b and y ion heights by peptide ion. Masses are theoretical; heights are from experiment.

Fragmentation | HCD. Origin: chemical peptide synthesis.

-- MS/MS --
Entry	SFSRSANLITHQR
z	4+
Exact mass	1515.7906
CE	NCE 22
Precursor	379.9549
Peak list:
175.119, 29 y1
220.622, 20 y3++
235.108, 62 b2
271.146, 59 y4++
303.178, 36 y2
327.688, 37 y5++
384.230, 24 y6++
399.227, 9 y10+++
428.237, 999 y11+++
440.236, 77 y3
441.251, 50 y7++
476.770, 7 y8++
477.260, 286 y12+++
478.241, 24 b4
520.286, 16 y9++
541.284, 323 y4
654.368, 54 y5
750.353, 15 b7

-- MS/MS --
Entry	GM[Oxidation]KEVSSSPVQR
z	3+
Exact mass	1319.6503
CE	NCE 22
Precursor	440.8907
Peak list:
175.119, 22 y1
205.064, 16 b2
250.153, 752 y4++
281.139, 20 b5++
293.669, 162 y5++
303.178, 77 y2
324.655, 55 b6++
333.159, 8 b3
337.185, 29 y6++
368.171, 34 b7++
380.701, 9 y7++
402.246, 94 y3
411.687, 98 b8++
462.202, 17 b4
499.299, 999 y4
558.804, 45 y10++
561.270, 75 b5
586.331, 162 y5
648.302, 87 b6
673.363, 131 y6
735.334, 81 b7
760.395, 29 y7
822.366, 117 b8

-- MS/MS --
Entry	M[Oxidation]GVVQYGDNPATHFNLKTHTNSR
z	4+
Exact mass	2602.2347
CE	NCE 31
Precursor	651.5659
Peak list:
175.119, 93 y1
205.064, 412 b2
304.133, 999 b3
403.201, 103 b4
477.242, 93 y4
531.260, 75 b5
535.789, 72 y9++
541.950, 243 y14+++
579.964, 149 y15+++
609.323, 115 y10++
614.300, 162 y5
637.314, 137 y17+++
677.852, 286 y11++
691.668, 219 y18+++
715.348, 240 y6
728.376, 502 y12++
734.354, 144 y19+++
763.895, 148 y13++
767.377, 84 y20+++
812.421, 527 y14++
843.443, 141 y7
869.443, 212 y15++
926.956, 105 y16++
955.467, 376 y17++
1036.999, 355 y18++
1070.570, 90 y9
1101.028, 59 y19++
1217.639, 98 y10

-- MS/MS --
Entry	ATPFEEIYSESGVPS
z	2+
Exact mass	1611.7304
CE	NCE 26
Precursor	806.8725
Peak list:
173.092, 8 b2
203.103, 999 y2
302.171, 8 y3
417.213, 3 b4
446.225, 4 y5
546.256, 10 b5
575.267, 3 y6
662.299, 10 y7
675.298, 32 b6
788.383, 66 b7
825.362, 10 y8
938.447, 3 y9
951.446, 48 b8
1038.478, 14 b9
1167.520, 27 b10
1254.552, 18 b11
1311.574, 45 b12
1410.642, 96 b13

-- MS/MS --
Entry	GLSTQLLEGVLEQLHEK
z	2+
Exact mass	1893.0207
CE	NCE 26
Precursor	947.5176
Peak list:
147.113, 52 y1
171.113, 51 b2
258.145, 111 b3
276.155, 201 y2
359.193, 34 b4
413.214, 405 y3
487.251, 223 b5
526.298, 231 y4
600.335, 395 b6
654.357, 284 y5
704.396, 49 y12++
713.419, 304 b7
768.425, 120 y13++
783.400, 397 y6
809.944, 21 b15++
818.949, 184 y14++
842.462, 292 b8
862.465, 318 y15++
874.465, 51 b16++
896.484, 652 y7
899.483, 84 b9
919.007, 20 y16++
995.552, 185 y8
998.552, 230 b10
1052.573, 999 y9
1111.636, 96 b11
1181.616, 738 y10
1240.678, 69 b12
1294.700, 599 y11
1368.737, 38 b13
1407.784, 265 y12
1481.821, 45 b14
1535.843, 51 y13
1618.880, 41 b15